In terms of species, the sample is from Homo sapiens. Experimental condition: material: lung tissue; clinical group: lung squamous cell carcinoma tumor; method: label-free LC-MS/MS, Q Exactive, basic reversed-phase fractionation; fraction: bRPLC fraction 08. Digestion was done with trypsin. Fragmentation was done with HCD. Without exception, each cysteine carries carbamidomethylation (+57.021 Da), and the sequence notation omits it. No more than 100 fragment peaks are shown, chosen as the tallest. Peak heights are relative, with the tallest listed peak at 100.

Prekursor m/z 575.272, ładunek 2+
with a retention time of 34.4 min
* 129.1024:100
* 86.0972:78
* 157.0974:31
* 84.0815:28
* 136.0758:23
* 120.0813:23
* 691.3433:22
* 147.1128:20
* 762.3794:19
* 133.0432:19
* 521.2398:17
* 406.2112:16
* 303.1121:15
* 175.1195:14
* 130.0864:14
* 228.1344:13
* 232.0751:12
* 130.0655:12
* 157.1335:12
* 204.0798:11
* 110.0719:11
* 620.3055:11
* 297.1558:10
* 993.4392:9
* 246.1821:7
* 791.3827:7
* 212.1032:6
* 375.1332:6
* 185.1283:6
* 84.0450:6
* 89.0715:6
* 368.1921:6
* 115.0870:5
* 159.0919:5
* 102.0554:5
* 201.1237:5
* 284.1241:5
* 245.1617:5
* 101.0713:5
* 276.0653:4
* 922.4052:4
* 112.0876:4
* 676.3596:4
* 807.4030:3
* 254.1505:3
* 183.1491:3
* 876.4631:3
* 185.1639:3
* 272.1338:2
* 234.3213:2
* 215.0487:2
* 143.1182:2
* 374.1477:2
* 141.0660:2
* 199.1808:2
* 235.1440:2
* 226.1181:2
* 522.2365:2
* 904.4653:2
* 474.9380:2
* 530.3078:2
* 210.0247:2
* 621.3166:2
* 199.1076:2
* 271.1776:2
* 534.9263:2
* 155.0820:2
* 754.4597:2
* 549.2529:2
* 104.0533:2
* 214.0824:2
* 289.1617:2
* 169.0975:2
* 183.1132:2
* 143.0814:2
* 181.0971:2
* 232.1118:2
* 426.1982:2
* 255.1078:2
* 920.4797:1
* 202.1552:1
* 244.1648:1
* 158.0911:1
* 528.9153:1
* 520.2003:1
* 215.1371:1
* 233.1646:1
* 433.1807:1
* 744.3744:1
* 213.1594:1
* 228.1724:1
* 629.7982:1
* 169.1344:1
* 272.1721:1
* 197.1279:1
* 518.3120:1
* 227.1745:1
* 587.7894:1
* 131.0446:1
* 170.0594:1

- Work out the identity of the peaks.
  147.1128 [y1], 246.1821 [y2], 406.2112 [y3], 521.2398 [y4], 620.3055 [y5], 691.3433 [y6], 762.3794 [y7], 922.4052 [y8], 993.4392 [y9], 157.0974 [b1], 228.1344 [b2], 130.0864 [y1-NH3], 228.1724 [y2-H2O], 744.3744 [y7-H2O], 129.1024 [a1], 115.0870 [int(AA-CO)], 143.0814 [int(AA)], 204.0798 [int(AC-CO)], 232.0751 [int(AC)], 276.0653 [int(DC)], 303.1121 [int(ACA)], 374.1477 [int(ACAA)], 375.1332 [int(VDC)], 84.0815 [immonium K-NH3], 86.0972 [immonium L/I], 133.0432 [immonium C(cam)]

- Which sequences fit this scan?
  (carb)-IACAAVDCVK - confident

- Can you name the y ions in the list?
  y1, y2, y3, y4, y5, y6, y7, y8 and y9.

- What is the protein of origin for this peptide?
  Protein disulfide-isomerase A5 (PDIA5, Q14554), residues 449 to 458.

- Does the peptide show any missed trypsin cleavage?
  Count: 0.